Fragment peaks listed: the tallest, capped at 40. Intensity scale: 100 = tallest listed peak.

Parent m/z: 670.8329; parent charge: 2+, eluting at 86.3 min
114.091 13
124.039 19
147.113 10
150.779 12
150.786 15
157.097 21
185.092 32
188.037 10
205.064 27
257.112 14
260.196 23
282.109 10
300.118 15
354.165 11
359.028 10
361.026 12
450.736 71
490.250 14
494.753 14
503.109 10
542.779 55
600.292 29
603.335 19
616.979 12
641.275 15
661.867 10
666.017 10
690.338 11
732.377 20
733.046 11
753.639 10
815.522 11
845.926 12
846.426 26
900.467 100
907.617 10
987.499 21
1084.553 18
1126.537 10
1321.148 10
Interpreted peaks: [(147.113, "y1 +K"), (260.196, "y2 +I"), (490.250, "y4 +DD"), (603.335, "y5 +L"), (732.377, "y6 +E"), (900.467, "y8 +PA"), (450.736, "y8 2+"), (987.499, "y9 +S"), (1084.553, "y10 +P"), (542.779, "y10 2+"), (600.292, "y11 2+ +D"), (257.112, "b2 +[+42.0106]-VD"), (354.165, "b3 +P"), (114.091, "a1"), (157.097, "internal PS-CO"), (185.092, "internal PS"), (282.109, "internal DPS-H2O"), (300.118, "internal DPS"), (641.275, "internal PAELDD")]
Proposed sequence: [+42.0106]-VDPSPAELDDIK
Probability correct: 0.99
Molecular formula: C58H93N13O23
Precursor error: +0.4 ppm
Explained intensity: 65%
Bonds covered: 9 of 11
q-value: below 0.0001
Observed mass: 1339.651 Da

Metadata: organism=Chlamydomonas reinhardtii. Proteins were digested with trypsin. Spectra from Orbitrap Fusion.